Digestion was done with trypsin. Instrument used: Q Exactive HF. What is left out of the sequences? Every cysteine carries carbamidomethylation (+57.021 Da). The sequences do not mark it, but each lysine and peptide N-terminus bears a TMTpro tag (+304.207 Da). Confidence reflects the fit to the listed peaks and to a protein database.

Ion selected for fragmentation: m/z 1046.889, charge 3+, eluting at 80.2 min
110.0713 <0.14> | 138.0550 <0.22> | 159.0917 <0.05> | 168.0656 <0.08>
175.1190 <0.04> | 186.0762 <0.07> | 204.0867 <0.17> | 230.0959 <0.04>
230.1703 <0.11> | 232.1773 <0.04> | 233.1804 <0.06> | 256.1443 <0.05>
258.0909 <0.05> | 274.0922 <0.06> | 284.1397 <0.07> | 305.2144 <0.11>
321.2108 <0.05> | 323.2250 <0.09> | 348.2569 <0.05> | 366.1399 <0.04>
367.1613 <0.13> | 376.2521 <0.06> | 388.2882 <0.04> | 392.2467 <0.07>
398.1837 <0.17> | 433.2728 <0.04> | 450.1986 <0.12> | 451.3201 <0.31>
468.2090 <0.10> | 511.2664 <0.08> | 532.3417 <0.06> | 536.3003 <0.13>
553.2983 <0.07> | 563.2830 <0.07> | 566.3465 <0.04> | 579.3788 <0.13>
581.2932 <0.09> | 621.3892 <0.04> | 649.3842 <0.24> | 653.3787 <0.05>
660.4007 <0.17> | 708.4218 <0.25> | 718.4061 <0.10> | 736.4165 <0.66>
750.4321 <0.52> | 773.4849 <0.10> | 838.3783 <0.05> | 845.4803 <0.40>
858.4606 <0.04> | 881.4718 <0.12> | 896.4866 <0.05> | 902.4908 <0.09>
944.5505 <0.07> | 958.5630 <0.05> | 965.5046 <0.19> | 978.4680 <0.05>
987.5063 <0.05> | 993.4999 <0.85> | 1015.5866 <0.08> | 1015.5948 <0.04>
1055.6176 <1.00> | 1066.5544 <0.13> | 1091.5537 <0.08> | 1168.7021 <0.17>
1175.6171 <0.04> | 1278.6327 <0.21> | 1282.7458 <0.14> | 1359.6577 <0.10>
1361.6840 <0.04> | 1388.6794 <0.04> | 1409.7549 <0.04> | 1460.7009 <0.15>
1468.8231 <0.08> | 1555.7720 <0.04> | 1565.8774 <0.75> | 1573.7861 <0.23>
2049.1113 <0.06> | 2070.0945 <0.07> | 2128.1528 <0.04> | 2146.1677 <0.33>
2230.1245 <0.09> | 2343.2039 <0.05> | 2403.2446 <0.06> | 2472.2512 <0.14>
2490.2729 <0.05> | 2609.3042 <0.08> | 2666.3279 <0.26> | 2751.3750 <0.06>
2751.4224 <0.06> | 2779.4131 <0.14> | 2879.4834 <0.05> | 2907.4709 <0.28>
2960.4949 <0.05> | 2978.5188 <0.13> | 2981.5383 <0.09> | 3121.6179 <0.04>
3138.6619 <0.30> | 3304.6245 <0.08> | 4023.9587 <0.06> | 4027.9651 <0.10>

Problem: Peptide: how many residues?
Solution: Number of residues: 23.

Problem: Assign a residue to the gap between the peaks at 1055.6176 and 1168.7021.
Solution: Between the peaks lies a gap of 113.0845, matching leucine or isoleucine (L/I), for which the residue mass is 113.0841.

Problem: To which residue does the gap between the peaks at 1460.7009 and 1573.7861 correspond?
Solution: gap=113.0852; residue=leucine or isoleucine (L/I); residue mass=113.0841

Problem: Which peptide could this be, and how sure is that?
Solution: SGSLSPCPPGDTLPWNLPLHEQK (0.99)

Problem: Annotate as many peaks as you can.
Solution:
m/z 451.32: y1
m/z 579.38: y2
m/z 708.42: y3
m/z 845.48: y4
m/z 958.56: y5
m/z 1055.62: y6
m/z 1168.70: y7
m/z 1282.75: y8
m/z 1468.82: y9
m/z 1565.88: y10
m/z 2049.11: y15
m/z 2146.17: y16
m/z 2403.24: y18
m/z 2490.27: y19
m/z 392.25: b1
m/z 536.30: b3
m/z 649.38: b4
m/z 736.42: b5
m/z 993.50: b7
m/z 1359.66: b11
m/z 1460.70: b12
m/z 1573.79: b13
m/z 2128.15: y16-H2O
m/z 2472.25: y19-H2O
m/z 718.41: b5-H2O
m/z 1555.77: b13-H2O
m/z 621.39: a4
m/z 965.50: a7
m/z 3138.66: parent
m/z 230.10: int. PC-CO
m/z 256.14: int. PW-CO
m/z 258.09: int. PC
m/z 284.14: int. PW
m/z 367.16: int. PPGD
m/z 398.18: int. PWN
m/z 468.21: int. PPGDT
m/z 511.27: int. LPWN
m/z 581.29: int. PPGDTL
m/z 110.07: imm(H)
m/z 159.09: imm(W)
m/z 305.21: intact tag

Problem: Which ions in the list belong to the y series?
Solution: y1, y2, y3, y4, y5, y6, y7, y8, y9, y10, y15, y16, y18 and y19.

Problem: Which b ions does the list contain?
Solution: b1, b3, b4, b5, b7, b11, b12 and b13.